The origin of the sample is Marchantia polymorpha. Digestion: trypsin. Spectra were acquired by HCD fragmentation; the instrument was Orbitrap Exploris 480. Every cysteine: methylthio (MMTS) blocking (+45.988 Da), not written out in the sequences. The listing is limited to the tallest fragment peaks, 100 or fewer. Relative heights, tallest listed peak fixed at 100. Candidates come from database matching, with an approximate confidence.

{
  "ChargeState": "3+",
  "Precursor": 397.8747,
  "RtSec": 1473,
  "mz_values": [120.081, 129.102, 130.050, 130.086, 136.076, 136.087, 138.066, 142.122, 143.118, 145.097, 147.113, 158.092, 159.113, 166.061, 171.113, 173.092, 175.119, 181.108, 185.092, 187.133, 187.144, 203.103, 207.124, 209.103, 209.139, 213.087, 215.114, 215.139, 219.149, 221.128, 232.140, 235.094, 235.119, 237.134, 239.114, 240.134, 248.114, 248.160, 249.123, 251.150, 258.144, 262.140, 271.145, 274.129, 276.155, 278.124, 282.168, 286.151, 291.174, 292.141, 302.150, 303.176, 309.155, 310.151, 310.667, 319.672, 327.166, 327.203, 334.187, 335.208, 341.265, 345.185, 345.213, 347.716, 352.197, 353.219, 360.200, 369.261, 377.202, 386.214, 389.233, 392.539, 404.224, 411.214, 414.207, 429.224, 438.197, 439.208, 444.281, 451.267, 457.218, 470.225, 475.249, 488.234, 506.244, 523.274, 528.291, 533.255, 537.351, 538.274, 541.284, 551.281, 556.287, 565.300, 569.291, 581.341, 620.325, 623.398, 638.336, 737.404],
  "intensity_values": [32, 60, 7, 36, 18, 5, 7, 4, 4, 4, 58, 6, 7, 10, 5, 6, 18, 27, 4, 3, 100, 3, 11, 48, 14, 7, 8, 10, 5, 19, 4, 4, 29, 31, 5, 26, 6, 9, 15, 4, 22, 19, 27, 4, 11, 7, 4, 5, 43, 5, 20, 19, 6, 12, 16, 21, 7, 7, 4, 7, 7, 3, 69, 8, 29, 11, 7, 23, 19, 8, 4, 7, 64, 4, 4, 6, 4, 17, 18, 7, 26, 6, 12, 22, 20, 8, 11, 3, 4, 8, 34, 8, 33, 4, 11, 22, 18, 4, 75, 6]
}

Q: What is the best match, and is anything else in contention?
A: EKIESVETEK
Confidence: near certain, 98%

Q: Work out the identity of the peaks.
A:
ion	m/z
y1	147.11
y2	276.16
y3	377.20
y4	506.24
b2	258.14
y1-18	129.10
y1-17	130.09
y4-18	488.23
y9-17^2	523.27
b2-18	240.13
b3-18	353.22
b5-18	569.29

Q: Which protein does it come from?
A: C2 domain-containing protein (AXG93_879s1070, A0A176WS12), residues 644 to 653.

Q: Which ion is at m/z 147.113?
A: For m/z 147.113, the assignment is y1: the last residue (K), charge 1+.

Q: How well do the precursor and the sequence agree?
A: -0.7 ppm, based on a calculated m/z of 397.8750.

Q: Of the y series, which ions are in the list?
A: y1, y2, y3 and y4.